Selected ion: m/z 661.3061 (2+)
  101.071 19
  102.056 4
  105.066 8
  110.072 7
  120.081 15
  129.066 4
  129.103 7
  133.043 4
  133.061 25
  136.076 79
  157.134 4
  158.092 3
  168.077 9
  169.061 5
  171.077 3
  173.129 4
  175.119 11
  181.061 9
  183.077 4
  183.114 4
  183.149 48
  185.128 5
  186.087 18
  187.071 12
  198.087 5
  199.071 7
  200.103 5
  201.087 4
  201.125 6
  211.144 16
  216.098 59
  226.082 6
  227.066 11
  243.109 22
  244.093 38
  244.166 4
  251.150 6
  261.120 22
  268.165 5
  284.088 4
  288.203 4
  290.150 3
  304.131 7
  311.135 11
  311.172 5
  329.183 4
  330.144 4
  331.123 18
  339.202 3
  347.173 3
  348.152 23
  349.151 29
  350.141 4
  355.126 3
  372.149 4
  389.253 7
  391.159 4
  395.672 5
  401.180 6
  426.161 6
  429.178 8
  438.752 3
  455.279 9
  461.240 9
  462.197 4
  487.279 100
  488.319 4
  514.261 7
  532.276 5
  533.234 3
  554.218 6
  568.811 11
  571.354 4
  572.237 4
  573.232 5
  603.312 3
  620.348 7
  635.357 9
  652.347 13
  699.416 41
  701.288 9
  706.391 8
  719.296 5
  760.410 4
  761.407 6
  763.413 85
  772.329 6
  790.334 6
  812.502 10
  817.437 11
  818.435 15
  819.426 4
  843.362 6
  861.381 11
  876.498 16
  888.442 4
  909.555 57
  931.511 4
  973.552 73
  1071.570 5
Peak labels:
y1 133.061
y2 261.120
y3 348.152
y4 461.240
y5 532.276
y6 603.312
b2 201.087
b5 572.237
b6 719.296
b7 790.334
b8 861.381
y2-H2O 243.109
y2-NH3 244.093
y3-H2O 330.144
y3-NH3 331.123
y5-H2O 514.261
b2-H2O 183.077
b3-H2O 311.135
b4-H2O 426.161
b5-H2O 554.218
b6-H2O 701.288
b7-H2O 772.329
b8-H2O 843.362
a1 102.056
immonium Q 101.071
immonium F 120.081
Sequences that fit:
#1 EAQDQFAALSQN (0.99)
Mods: none; Theoretical neutral mass: 1320.5946 Da; Precursor error: +2.3 ppm; Bonds covered: 8 of 11; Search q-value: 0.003; Protein: Acetyl-CoA C-acetyltransferase family protein (C7S16_0894, A0AAW9D645); Residues: 173-184; Specificity: one end was not made by the enzyme; Residues the ladder does not order: E1-A2, Q3-Q5

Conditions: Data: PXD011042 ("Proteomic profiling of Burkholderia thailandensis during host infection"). The study covers Homo sapiens and Burkholderia thailandensis. Sample details: extract: total lysate (input); fraction: gel band 9. Protease for the digest: trypsin. The peptides were measured on Q Exactive.